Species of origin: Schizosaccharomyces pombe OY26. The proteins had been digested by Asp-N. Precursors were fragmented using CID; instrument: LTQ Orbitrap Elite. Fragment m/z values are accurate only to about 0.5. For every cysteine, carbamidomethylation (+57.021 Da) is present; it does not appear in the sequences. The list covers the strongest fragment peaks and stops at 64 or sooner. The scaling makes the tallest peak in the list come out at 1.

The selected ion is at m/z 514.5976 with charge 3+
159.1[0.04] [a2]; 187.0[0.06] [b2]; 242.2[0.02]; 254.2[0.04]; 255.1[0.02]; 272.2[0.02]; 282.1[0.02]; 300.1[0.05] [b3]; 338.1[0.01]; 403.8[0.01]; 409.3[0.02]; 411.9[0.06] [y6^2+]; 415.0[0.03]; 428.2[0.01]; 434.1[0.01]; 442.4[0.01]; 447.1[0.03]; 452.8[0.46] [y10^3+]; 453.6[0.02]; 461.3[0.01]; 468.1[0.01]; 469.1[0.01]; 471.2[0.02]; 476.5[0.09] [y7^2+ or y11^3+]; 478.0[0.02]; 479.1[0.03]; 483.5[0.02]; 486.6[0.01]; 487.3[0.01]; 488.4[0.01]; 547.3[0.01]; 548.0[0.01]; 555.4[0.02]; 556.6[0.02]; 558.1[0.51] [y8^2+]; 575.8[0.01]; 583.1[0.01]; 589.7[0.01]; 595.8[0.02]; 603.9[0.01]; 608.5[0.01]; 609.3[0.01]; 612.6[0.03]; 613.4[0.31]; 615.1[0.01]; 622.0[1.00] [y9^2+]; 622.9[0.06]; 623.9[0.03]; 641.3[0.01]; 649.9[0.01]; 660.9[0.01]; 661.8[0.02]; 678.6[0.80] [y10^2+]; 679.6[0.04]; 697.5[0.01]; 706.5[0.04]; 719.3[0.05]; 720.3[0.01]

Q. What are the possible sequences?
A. DAIQYEFRQKML
Conf.: confident, 99%

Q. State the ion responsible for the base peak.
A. The peak at m/z 622.0 is assigned to y9^2+, which represents the last 9 residues (QYEFRQKML), charge 2+.

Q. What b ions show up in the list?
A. b2 and b3.

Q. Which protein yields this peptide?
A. Putative nucleosome assembly protein C2D10.11C (SPBC2D10.11c, P78920), residues 106 to 117.

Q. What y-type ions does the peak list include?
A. y6, y8, y9 and y10.